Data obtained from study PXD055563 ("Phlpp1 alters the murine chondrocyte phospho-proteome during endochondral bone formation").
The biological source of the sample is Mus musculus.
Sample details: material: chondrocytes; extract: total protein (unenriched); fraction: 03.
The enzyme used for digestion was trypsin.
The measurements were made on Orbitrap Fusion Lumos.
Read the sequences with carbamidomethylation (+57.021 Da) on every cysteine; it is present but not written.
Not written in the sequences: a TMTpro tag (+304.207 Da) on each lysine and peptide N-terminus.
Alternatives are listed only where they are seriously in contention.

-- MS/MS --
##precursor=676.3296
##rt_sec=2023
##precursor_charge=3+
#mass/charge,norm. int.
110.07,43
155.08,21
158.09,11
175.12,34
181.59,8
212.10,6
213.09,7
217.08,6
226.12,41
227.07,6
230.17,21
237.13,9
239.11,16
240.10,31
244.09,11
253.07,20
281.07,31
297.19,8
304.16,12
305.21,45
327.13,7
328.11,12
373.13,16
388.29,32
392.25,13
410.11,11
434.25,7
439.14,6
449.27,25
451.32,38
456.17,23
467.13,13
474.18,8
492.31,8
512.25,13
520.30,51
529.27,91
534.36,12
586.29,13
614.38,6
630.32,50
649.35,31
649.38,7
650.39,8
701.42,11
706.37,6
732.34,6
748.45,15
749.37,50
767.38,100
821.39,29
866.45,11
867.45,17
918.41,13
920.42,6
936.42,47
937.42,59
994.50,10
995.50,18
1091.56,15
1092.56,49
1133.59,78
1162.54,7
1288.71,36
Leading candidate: SGAEGDDPGAVHTPQER
Reliability: very strong, 99%
Competing matches: none in contention
Formula: C77[13C]7H132N24[15N]2O32
Precursor error: -0.3 ppm
Explained intensity: 56%
Backbone bonds with an ion: 14 of 16
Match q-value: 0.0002
Protein: HEAT repeat-containing protein 6 (Heatr6, Q6P1G0)
Protein's organism: Mus musculus
Order taken from the database: G9-A10, P14-Q15
Ion assignments: [(175.12, "y1"), (304.16, "y2"), (529.27, "y4"), (630.32, "y5"), (767.38, "y6"), (866.45, "y7"), (994.50, "y9"), (1091.56, "y10"), (392.25, "b1"), (449.27, "b2"), (520.30, "b3"), (649.35, "b4"), (706.37, "b5"), (821.39, "b6"), (936.42, "b7"), (158.09, "y1-NH3"), (512.25, "y4-NH3"), (749.37, "y6-H2O"), (918.41, "b7-H2O"), (492.31, "a3"), (155.08, "int(PG)"), (213.09, "int(DP)"), (226.12, "int(PQ)"), (237.13, "int(VH)"), (239.11, "int(HT)"), (328.11, "int(DDP)"), (373.13, "int(AEGD)"), (110.07, "H immonium"), (305.21, "tag ion")]